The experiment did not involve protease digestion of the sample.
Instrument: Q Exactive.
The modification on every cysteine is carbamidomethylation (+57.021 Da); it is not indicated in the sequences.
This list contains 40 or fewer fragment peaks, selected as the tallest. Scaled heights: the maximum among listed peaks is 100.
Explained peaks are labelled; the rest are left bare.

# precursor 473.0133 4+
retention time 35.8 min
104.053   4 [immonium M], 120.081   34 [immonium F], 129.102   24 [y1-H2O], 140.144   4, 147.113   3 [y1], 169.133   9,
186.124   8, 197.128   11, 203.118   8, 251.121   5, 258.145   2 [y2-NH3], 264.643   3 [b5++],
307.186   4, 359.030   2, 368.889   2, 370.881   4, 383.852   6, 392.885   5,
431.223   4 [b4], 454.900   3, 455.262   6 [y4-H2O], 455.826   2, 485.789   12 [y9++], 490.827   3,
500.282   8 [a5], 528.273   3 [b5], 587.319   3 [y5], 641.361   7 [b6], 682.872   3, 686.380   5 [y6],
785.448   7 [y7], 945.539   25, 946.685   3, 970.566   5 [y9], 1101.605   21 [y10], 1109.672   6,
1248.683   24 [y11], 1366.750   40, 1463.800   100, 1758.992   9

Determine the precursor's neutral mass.
1888.024 Da, obtained as 4 × (m/z − 1.00728).

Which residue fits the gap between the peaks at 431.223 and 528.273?
The gap equals 97.050 and corresponds to proline (P), which has a residue mass of 97.053.

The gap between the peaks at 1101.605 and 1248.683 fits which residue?
It works out to 147.078, which fits phenylalanine (F) (residue mass 147.068).

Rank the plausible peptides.
1) NTKSPLFMGKVVNPTQK, 0.99

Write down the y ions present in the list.
y1, y5, y6, y7, y9, y10 and y11.

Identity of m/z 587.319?
The ion y5 gives the peak at m/z 587.319; it corresponds to the last 5 residues (NPTQK), charge 1+.